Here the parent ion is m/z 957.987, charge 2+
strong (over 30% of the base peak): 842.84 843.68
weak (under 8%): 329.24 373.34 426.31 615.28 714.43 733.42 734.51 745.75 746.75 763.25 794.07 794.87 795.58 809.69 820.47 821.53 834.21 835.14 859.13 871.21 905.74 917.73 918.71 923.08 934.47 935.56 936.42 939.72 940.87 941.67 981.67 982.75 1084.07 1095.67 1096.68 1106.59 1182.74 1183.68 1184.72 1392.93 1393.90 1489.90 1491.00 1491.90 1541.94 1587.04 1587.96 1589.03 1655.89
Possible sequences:
1. C(pam)GPPPPISNGDTTSFLLK (very likely)
Modifications: propionamide on C1 | Monoisotopic mass: 1913.9557 Da | Matched intensity: 63% | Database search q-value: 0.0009
Fragment matches: 733.42 b(7)+, 734.51 b(7)+ iso1, 745.75 y(14)++, 794.07 y(15)++, 809.69 y(7)+, 820.47 b(8)+, 821.53 b(8)+ iso1, 842.84 y(16)++, 1095.67 y(10)+, 1096.68 y(10)+ iso1, 1182.74 y(11)+, 1183.68 y(11)+ iso1, 1392.93 y(13)+, 1393.90 y(13)+ iso1, 1489.90 y(14)+, 1491.00 y(14)+ iso1, 1587.04 y(15)+, 1587.96 y(15)+ iso1

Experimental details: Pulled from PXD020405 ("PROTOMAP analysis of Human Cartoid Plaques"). The biological material was derived from Homo sapiens. Sample conditions: material: carotid atherosclerotic plaque tissue; clinical group: carotid atherosclerosis; method: SDS-PAGE in-gel tryptic digest, label-free LC-MS/MS; fraction: gel band 6. Enzyme: trypsin. Dissociation method: CID. Fragments were measured at unit resolution, so match them within 0.5 m/z.